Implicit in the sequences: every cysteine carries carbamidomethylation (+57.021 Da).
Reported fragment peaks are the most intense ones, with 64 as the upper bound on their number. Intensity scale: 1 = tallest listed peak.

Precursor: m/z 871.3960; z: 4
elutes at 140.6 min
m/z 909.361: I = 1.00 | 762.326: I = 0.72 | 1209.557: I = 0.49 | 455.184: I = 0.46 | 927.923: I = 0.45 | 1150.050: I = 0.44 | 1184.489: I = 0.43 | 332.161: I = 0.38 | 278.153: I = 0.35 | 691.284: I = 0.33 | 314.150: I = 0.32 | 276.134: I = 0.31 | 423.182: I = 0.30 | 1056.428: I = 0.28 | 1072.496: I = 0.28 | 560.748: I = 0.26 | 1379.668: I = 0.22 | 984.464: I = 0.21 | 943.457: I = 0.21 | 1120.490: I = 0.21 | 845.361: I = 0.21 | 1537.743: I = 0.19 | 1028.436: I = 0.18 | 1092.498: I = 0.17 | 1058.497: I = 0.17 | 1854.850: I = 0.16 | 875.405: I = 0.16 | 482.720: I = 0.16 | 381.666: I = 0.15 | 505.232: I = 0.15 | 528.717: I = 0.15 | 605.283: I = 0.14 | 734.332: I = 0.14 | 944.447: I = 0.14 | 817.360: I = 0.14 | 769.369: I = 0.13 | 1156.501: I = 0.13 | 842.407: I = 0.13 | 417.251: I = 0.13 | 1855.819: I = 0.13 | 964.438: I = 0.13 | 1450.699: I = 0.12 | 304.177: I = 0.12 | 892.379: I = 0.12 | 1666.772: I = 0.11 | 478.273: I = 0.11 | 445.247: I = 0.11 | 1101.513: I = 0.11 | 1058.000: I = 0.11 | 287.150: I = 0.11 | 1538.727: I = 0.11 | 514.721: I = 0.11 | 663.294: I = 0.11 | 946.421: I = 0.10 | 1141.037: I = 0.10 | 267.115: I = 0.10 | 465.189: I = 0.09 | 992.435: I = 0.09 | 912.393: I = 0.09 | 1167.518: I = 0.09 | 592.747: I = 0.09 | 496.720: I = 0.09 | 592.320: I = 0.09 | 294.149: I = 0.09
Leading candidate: none found

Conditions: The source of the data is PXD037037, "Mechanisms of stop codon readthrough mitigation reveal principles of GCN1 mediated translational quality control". The study's record names Caenorhabditis elegans and Homo sapiens. Peptides were produced with trypsin as the protease. For these measurements the instrument was Q Exactive HF and fragmentation was done by HCD.